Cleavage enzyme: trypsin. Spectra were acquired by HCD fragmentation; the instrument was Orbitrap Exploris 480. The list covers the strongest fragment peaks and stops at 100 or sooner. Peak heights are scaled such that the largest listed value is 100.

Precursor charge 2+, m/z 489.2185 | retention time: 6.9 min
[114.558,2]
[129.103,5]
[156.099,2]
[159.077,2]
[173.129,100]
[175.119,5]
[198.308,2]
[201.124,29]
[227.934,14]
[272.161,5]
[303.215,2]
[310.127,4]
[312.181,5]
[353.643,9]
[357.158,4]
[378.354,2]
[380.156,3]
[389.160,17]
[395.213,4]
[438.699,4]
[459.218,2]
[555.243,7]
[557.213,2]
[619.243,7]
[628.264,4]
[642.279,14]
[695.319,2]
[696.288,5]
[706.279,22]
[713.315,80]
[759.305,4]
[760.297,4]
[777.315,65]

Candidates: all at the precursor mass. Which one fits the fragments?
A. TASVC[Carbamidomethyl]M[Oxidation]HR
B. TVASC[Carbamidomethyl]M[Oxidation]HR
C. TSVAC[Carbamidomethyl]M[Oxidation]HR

The peptide is TVASC[Carbamidomethyl]M[Oxidation]HR (B). How many b and y ions match? 6 for A, 12 for B and 6 for C.

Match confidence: 99%
Labelled peaks: 173.13 -> a2 | 713.32 -> y6-CH4SO | 777.32 -> y6 | 201.12 -> b2 | 706.28 -> y5 | 389.16 -> y6^2 | 642.28 -> y5-CH4SO | 353.64 -> y5^2 | 619.24 -> y4 | 175.12 -> y1 | 312.18 -> y2 | 272.16 -> b3 | 310.13 -> y4^2 | 438.70 -> y7^2 | 760.30 -> y6-NH3 | 395.21 -> y3-CH4SO | 759.31 -> y6-H2O | 380.16 -> y6-H2O^2 | 459.22 -> y3 | 159.08 -> AS internal